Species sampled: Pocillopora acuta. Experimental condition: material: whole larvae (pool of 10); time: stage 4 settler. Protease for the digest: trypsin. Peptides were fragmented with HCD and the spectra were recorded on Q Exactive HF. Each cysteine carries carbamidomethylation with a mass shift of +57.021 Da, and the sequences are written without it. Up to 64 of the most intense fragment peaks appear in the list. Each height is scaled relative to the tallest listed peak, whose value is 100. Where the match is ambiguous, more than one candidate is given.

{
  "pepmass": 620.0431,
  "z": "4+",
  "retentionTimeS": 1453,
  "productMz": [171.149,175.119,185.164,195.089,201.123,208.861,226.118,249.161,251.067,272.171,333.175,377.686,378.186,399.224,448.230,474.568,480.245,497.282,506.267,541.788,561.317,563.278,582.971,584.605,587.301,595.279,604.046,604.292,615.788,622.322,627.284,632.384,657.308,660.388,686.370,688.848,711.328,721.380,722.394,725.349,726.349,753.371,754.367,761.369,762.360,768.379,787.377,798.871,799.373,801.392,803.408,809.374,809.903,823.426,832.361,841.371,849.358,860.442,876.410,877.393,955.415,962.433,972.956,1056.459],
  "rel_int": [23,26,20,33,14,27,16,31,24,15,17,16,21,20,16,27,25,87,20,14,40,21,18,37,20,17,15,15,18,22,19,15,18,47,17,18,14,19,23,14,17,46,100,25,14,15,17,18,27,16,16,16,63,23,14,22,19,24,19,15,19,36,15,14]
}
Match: HGPVGLVHVDAHSDTNDVM[Oxidation]FGEK
Confidence: very high
Modified residues: oxidation on M19 | Chemical formula: C106H161N31O36S | Calculated mass: 2476.1441 Da | Precursor error: -0.3 ppm | Bonds covered: 14 of 22 | From protein: Agmatinase (PMEA_00026716, A0AAU9XQ28) | Location: 498-520
Fragment ions:
809.903	b(16)-H2O^2+
660.388	b(7)
561.317	b(6)
584.605	b(17)^3+
195.089	b(2)
474.568	b(14)^3+
480.245	y(4)
841.371	y(7)
563.278	y(5)-CH4SO
399.224	b(8)^2+
506.267	b(10)^2+
955.415	y(8)
876.410	b(17)^2+
627.284	y(5)
615.788	precursor-NH3^4+
726.349	y(6)
333.175	y(3)
448.230	b(5)
604.046	precursor-CH4SO^4+
604.292	precursor-CH4SO^4+ isotope
632.384	a(7)
832.361	y(15)-NH3^2+
1056.459	y(9)
541.788	b(11)^2+